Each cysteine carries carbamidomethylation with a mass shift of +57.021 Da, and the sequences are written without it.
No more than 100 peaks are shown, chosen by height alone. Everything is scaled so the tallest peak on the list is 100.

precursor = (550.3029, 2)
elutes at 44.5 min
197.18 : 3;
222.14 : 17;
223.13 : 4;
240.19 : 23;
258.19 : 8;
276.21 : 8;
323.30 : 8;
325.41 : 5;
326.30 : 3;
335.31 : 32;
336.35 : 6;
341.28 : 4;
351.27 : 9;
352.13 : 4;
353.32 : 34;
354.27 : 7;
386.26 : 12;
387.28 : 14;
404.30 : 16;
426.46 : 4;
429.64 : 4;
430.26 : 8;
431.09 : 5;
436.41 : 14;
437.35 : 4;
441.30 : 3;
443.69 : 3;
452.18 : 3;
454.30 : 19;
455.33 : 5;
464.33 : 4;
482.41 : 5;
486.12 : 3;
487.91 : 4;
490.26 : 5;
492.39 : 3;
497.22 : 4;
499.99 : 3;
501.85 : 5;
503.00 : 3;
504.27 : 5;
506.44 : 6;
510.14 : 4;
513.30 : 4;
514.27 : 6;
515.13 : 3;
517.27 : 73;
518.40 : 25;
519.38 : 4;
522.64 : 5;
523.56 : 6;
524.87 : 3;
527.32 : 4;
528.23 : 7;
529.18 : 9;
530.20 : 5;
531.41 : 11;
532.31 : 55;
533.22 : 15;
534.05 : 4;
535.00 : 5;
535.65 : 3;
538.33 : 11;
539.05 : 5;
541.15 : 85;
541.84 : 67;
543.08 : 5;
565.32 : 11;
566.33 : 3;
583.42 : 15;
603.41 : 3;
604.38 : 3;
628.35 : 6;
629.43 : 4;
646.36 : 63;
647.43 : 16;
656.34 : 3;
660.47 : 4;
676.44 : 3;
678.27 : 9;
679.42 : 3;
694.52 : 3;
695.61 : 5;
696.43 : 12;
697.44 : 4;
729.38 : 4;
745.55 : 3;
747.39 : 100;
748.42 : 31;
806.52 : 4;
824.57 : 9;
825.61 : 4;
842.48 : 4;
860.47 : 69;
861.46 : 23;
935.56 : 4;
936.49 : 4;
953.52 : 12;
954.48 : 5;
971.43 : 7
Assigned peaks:
276.21  y2
404.30  y3
517.27  y4
646.36  y5
454.30  b4
583.42  b5
696.43  b6
824.57  b7
953.52  b8
258.19  y2-H2O
386.26  y3-H2O
387.28  y3-NH3
565.32  b5-H2O
806.52  b7-H2O
935.56  b8-H2O
541.15  p-H2O++
455.33  b4 M+1
518.40  y4 M+1
647.43  y5 M+1
697.44  b6 M+1
825.61  b7 M+1
954.48  b8 M+1
Top hit: NLEPELKEK
Reliability: 0.35
Lower-ranked matches: NLEPEKLEK - 0.30
Neutral mass: 1098.591 Da

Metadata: The specimen is from Borreliella burgdorferi. Cell lysate separated on 10-40% glycerol gradient into 20 fractions; filter-aided SDS/urea digestion with trypsin, C18 desalting; nanoAcquity BEH C18 nanoLC, LTQ Orbitrap Velos, top-10 data-dependent CID, label-free. Conditions of this sample: run type: fraction series; strain: B31-5A4; material: cell lysate; medium: BSK-II medium; extract: glycerol gradient 10-40% fraction; fraction: fraction 2. Enzymatic digestion was performed using trypsin. Spectra were recorded on LTQ Orbitrap Velos using CID fragmentation. Low-resolution MS/MS; allow 0.5 m/z on fragment masses.